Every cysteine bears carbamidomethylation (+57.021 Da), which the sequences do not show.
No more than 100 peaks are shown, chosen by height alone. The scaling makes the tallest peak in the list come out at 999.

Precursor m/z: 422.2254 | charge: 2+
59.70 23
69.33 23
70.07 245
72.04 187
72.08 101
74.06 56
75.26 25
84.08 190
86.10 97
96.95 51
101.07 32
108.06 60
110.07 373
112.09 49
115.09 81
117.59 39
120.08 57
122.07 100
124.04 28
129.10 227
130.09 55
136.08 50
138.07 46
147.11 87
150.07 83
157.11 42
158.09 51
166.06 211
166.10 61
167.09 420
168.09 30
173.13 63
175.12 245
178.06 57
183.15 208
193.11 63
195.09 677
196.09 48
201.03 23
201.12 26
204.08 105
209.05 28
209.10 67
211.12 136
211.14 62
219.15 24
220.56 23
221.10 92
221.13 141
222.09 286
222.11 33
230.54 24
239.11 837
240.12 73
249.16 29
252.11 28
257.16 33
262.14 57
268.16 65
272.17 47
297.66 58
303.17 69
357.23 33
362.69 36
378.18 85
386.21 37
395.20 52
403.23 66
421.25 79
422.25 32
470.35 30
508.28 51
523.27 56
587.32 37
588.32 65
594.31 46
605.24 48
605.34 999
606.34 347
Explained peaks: 175.12: y1 +R, 395.20: y3 +GY, 508.28: y4 +I, 605.34: y5 +P, 303.17: y5^2+, 239.11: b2 +TH, 157.11: y1-18, 158.09: y1-17, 378.18: y3-17, 588.32: y5-17, 221.10: b2-18, 74.06: a1, 211.12: a2, 183.15: int. PI-28, 211.14: int. PI, 268.16: int. PIG, 70.07: immonium P, 86.10: immonium L/I, 110.07: immonium H, 112.09: immonium R-17, 136.08: immonium Y, 222.11: b2-18 M+1, 240.12: b2 M+1, 606.34: y5 M+1
Top candidate: THPIGYR, 95%
Modified residues: none | Elemental formula: C38H58N12O10 | Share of listed intensity explained: 49% | Backbone bonds with an ion: 4 of 6 | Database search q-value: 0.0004 | Protein match: Small ribosomal subunit protein uS3 (rpsC, A0A0K2G9M2) | Protein positions: 5-11

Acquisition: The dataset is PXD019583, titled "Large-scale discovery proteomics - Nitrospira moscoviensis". The sample material stems from Nitrospira moscoviensis. The sample: run type: fraction series; strain: M-1; genome: NZ_CP011801.1; material: cells; medium: NOB mineral salts medium with nitrite; setting: membrane bioreactor, steady state; extract: soluble protein fraction, high pH reversed-phase fractionated; fraction: high pH fraction 3. Digestion: trypsin. The data come from Q Exactive.